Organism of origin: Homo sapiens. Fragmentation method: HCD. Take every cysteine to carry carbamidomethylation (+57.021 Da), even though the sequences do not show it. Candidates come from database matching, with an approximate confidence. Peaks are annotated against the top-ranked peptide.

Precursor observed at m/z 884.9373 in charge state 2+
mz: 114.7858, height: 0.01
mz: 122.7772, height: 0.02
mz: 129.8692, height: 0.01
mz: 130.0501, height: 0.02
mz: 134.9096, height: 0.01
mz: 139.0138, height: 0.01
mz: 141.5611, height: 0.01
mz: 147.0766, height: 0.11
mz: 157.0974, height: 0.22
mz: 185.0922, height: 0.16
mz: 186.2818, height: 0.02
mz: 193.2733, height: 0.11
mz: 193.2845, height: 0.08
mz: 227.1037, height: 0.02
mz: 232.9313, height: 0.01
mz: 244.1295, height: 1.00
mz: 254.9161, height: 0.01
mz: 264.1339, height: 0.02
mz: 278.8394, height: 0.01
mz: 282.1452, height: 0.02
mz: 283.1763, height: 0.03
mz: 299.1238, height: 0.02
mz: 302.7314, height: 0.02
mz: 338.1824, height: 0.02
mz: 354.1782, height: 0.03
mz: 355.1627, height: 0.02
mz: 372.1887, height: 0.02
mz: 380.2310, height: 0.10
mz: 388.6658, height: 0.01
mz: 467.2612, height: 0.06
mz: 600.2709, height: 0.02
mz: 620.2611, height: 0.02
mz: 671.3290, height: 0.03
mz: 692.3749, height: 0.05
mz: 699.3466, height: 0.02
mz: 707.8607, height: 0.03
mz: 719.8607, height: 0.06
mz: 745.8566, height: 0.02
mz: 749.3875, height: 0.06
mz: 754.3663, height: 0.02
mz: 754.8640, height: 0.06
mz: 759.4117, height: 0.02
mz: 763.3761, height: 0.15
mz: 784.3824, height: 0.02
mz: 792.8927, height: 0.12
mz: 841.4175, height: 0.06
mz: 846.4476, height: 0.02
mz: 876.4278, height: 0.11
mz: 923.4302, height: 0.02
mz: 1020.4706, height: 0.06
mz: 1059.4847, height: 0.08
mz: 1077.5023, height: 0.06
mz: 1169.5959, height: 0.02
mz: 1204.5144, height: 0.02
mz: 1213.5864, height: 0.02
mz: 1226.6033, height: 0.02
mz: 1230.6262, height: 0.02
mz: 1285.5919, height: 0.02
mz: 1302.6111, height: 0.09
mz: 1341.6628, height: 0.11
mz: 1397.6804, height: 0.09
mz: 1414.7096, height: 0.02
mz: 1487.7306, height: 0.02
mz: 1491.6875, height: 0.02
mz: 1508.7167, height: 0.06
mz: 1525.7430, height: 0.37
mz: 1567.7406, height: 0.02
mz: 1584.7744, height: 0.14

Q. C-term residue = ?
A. Q, glutamine.

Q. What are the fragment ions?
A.
y1 147.0766
y2 244.1295
y3 372.1887
y6 600.2709
y9 923.4302
y10 1020.4706
y11 1077.5023
y13 1302.6111
y15 1487.7306
y16 1584.7744
y16++ 792.8927
y17++ 841.4175
b2 185.0922
b3 282.1452
b5 467.2612
b7 692.3749
b8 749.3875
b9 846.4476
b12 1169.5959
b13 1226.6033
b15 1397.6804
b15++ 699.3466
b16 1525.7430
b16++ 763.3761
y1-NH3 130.0501
y2-NH3 227.1037
y3-H2O 354.1782
y3-NH3 355.1627
y13-NH3 1285.5919
y16-NH3 1567.7406
y16-NH3++ 784.3824
b3-H2O 264.1339
b16-NH3 1508.7167
b16-H2O++ 754.3663
b16-NH3++ 754.8640
a2 157.0974
precursor-NH3++ 876.4278
int. PGK 283.1763
int. PPGK 380.2310

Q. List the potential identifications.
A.
1. SPPGKPQGPPPQ(deam)GGNQPQ (confidence 99%)

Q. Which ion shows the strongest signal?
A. The m/z 244.1295 peak is y2, meaning the last 2 residues (PQ), charge 1+.

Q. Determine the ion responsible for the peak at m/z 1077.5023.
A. m/z: 1077.5023 | Ion: y11 | Description: the last 11 residues (GPPPQGGNQPQ), charge 1+